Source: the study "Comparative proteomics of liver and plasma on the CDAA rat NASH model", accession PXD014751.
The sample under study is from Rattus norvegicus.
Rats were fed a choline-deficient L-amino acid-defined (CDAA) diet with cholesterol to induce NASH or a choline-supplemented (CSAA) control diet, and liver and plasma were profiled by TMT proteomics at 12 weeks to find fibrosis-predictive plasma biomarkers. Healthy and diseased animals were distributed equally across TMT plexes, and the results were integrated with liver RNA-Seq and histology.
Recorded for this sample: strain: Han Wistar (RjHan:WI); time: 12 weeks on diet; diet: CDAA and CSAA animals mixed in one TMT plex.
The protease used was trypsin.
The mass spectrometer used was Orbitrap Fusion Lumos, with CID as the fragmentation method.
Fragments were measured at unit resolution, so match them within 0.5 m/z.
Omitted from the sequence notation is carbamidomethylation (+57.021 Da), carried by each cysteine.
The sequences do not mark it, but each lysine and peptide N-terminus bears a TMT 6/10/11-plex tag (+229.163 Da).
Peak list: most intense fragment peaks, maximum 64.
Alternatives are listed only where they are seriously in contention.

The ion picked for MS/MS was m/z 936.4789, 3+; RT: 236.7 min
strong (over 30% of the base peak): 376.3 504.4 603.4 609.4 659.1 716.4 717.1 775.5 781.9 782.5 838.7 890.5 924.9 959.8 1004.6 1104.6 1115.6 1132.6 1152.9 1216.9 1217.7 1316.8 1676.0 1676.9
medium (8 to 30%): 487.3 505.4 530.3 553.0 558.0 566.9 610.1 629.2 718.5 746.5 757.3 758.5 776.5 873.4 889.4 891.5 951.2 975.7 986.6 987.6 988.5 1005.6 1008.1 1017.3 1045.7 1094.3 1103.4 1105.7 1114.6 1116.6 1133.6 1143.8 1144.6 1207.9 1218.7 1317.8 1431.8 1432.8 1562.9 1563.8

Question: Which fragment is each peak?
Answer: 376.3 [y1]; 504.4 [y2]; 603.4 [y3]; 718.5 [y4]; 775.5 [y5]; 890.5 [y6]; 1004.6 [y7]; 1132.6 [y8]; 566.9 [y8++]; 975.7 [b7]; 1104.6 [b8]; 553.0 [b8++]; 1217.7 [b9]; 1316.8 [b10]; 659.1 [b10++]; 1431.8 [b11]; 716.4 [b11++]; 1562.9 [b12]; 781.9 [b12++]; 1676.0 [b13]; 838.7 [b13++]; 959.8 [b15++]; 1017.3 [b16++]; 1045.7 [b17++]; 1103.4 [b18++]; 1152.9 [b19++]; 1216.9 [b20++]; 487.3 [y2-NH3]; 873.4 [y6-NH3]; 986.6 [y7-H2O]; 1114.6 [y8-H2O]; 1008.1 [b16-H2O++]; 1094.3 [b18-H2O++]; 1143.8 [b19-H2O++]; 1207.9 [b20-H2O++]; 746.5 [b5 or y11++]; 1115.6 [y8-NH3 or y17-H2O++]; 505.4 [y2 isotope]; 776.5 [y5 isotope]; 891.5 [y6 isotope]; 1005.6 [y7 isotope]; 1105.7 [b8 isotope]; 1133.6 [y8 isotope]; 1218.7 [b9 isotope]; 1317.8 [b10 isotope]; 1432.8 [b11 isotope]; 1563.8 [b12 isotope]; 1676.9 [b13 isotope]

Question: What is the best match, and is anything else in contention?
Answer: AGTTWTQEIVDMIQNDGDVQK
Estimated confidence: 0.99

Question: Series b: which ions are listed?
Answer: b7, b8, b9, b10, b11, b12, b13, b15, b16, b17, b18, b19 and b20.